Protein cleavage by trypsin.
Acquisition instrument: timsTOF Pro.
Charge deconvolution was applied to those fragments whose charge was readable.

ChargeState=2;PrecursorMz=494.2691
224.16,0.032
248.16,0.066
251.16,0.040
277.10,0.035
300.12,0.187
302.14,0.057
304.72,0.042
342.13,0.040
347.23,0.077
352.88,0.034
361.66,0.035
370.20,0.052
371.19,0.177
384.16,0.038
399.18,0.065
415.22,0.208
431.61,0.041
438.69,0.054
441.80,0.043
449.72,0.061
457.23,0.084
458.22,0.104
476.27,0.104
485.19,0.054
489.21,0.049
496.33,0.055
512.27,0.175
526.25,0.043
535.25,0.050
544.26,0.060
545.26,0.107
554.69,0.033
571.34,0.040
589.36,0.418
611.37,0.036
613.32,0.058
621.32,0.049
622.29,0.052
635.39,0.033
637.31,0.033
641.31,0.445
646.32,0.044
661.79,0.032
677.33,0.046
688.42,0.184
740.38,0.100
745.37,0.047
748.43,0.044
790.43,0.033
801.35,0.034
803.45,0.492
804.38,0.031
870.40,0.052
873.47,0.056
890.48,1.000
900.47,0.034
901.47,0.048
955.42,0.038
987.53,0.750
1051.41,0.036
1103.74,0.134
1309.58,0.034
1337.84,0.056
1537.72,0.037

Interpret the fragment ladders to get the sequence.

The precursor has m/z 494.2691 and charge 2+, which gives a neutral mass of 986.524 Da.

The y series is read from the C-terminus and starts from water plus a proton (19.018):
y2 248.16: +229.14 = perhaps K + T (order unknown)
y3 347.23: +99.07 = V
y4 476.27: +129.04 = E
y5 589.36: +113.09 = L/I
y6 688.42: +99.06 = V
y7 803.45: +115.03 = D
y8 890.48: +87.03 = S
The last y ion falls 97.05 short of MH+, which corresponds to P

b-ion ladder, read starting at the N-terminus, from a single proton (1.007):
b? 300.12: +299.11 = unidentified residues
b? 399.18: +99.06 = V
b? 512.27: +113.09 = L/I
b? 641.31: +129.04 = E
b? 740.38: +99.07 = V
Step from the last b ion to MH+ less water: 229.14 = perhaps K + T (order unknown)

These steps get as far as PSDVLEV<229.14>, leaving the gaps open. Read L as L or I.

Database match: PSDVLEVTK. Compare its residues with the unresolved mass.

- TK: calculated 229.143, observed 229.14
Total: 986.528 Da calculated, 986.524 Da from the precursor.

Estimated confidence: 0.99
Annotated peaks: y8 (890.48), precursor (987.53), y7 (803.45), b6 (641.31), y5 (589.36), int(SDVL) (415.22), b3 (300.12), y6 (688.42), a4 (371.19), b5 (512.27), y4 (476.27), b7 (740.38), int(DVLE) (457.23), y3 (347.23), y2 (248.16), b4 (399.18), a6 (613.32), int(SDV) (302.14), y5-H2O (571.34)